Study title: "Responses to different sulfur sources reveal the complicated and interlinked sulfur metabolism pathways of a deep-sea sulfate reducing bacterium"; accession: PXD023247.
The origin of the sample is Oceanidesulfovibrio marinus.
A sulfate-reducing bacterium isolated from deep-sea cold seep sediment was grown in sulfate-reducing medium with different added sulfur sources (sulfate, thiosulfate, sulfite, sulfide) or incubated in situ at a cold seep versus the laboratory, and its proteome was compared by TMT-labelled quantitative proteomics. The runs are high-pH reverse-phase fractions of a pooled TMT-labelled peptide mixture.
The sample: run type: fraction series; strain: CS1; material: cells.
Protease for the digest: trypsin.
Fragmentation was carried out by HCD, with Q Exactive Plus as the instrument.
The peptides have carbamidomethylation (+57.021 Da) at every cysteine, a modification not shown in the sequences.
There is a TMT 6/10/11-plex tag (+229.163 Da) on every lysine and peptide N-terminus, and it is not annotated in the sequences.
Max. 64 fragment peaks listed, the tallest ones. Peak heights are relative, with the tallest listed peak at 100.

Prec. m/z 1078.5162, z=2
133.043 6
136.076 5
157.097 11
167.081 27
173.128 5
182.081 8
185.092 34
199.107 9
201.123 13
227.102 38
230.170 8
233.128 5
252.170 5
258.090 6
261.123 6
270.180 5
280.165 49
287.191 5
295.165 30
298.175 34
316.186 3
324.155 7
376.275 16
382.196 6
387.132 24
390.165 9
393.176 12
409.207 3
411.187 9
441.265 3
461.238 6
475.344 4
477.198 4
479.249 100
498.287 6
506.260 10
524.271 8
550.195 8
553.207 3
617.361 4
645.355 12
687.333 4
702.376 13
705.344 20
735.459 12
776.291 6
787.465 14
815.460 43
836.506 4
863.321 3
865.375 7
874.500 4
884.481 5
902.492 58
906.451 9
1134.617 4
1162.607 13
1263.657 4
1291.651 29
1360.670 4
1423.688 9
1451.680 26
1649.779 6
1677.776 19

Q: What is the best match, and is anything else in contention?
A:
1) GPGGFGISPYECPEPSLY (confidence 0.99)

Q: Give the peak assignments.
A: 133.04 (immonium C(cam)); 136.08 (immonium Y); 157.10 (int(SP-CO)); 167.08 (int(SP-H2O)); 173.13 (int(IS-CO)); 182.08 (y(1)+); 185.09 (int(SP)); 199.11 (int(PE-CO)); 201.12 (int(IS)); 227.10 (int(PE)); 230.17 (intact tag); 233.13 (int(PY-CO)); 258.09 (int(CP)); 261.12 (int(PY)); 280.17 (int(ISP-H2O)); 287.19 (b(1)+); 295.17 (y(2)+); 298.18 (int(ISP)); 324.16 (int(PEP)); 382.20 (y(3)+); 387.13 (int(ECP)); 390.17 (int(PYE)); 411.19 (int(PEPS)); 441.27 (b(3)+); 461.24 (y(4)-H2O+); 477.20 (int(SPYE)); 479.25 (y(4)+); 498.29 (b(4)+); 524.27 (int(PEPSL)); 550.20 (int(PYEC)); 617.36 (a(5)+); 645.36 (b(5)+); 687.33 (y(6)-H2O+); 702.38 (b(6)+); 705.34 (y(6)+); 776.29 (int(PYECPE)); 787.47 (a(7)+); 815.46 (b(7)+); 865.38 (y(7)+); 874.50 (a(8)+); 884.48 (b(8)-H2O+); 902.49 (b(8)+); 1134.62 (a(10)+); 1162.61 (b(10)+); 1263.66 (a(11)+); 1291.65 (b(11)+); 1423.69 (a(12)+); 1451.68 (b(12)+); 1649.78 (a(14)+); 1677.78 (b(14)+)

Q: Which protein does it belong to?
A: Aminodeoxychorismate lyase (E8L03_08820, A0ABX6NFM4), residues 123 to 140 (shared; other genes: 1).

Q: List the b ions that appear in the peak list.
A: b1, b3, b4, b5, b6, b7, b8, b10, b11, b12 and b14.

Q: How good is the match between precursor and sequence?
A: The computed m/z is 1078.5140; the error is therefore +2.0 ppm.